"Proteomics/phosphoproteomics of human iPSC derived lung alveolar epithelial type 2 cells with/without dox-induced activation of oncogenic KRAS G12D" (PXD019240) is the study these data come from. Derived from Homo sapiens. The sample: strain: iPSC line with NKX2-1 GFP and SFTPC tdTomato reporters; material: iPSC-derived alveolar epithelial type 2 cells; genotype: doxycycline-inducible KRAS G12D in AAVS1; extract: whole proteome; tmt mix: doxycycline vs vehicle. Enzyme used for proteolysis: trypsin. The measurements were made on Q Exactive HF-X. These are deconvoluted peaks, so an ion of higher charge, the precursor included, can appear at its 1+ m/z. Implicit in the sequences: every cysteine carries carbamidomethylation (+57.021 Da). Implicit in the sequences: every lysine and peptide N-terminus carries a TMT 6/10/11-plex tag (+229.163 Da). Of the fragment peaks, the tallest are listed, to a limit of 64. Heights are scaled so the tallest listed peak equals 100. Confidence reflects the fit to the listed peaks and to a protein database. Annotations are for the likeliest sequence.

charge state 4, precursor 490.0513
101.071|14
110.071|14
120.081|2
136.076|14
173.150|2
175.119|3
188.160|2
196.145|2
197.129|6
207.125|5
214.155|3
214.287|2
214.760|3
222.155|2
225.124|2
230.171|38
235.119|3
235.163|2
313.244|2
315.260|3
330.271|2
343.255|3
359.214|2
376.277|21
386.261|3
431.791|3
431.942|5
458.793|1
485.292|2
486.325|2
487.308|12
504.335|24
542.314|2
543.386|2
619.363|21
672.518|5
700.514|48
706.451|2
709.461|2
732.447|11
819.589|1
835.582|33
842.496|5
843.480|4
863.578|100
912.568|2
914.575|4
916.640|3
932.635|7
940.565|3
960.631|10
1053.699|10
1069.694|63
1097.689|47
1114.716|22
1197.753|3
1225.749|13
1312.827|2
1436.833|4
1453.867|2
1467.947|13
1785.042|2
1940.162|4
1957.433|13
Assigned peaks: 376.277 y(1)+ +K | 504.335 y(2)+ +Q | 619.363 y(3)+ +D | 732.447 y(4)+ +L | 343.255 b(1)+ +I | 700.514 b(2)+ +K | 863.578 b(3)+ +Y | 960.631 b(4)+ +P | 1097.689 b(5)+ +H | 1225.749 b(6)+ +Q | 1453.867 b(8)+ +LD | 485.292 b(8)+++ | 486.325 y(2)-H2O+ | 487.308 y(2)-NH3+ | 842.496 y(5)-H2O+ | 843.480 y(5)-NH3+ | 1436.833 b(8)-NH3+ | 315.260 a(1)+ | 672.518 a(2)+ | 835.582 a(3)+ | 932.635 a(4)+ | 1069.694 a(5)+ | 1197.753 a(6)+ | 207.125 internal PH-CO | 235.119 internal PH | 101.071 Imm-Q | 110.071 Imm-H | 136.076 Imm-Y | 230.171 tag ion
First choice: IKYPHQLDQK (99%)
Calculated mass: 1956.1765 Da
Mass error: -0.2 ppm
Intensity explained: 80%
Bonds covered: 9 of 9
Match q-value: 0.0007
Protein match: Tubulin-specific chaperone E (TBCE, Q15813)
Species: Homo sapiens
Measured neutral mass: 1956.176 Da
Order not fixed by the main ion series: none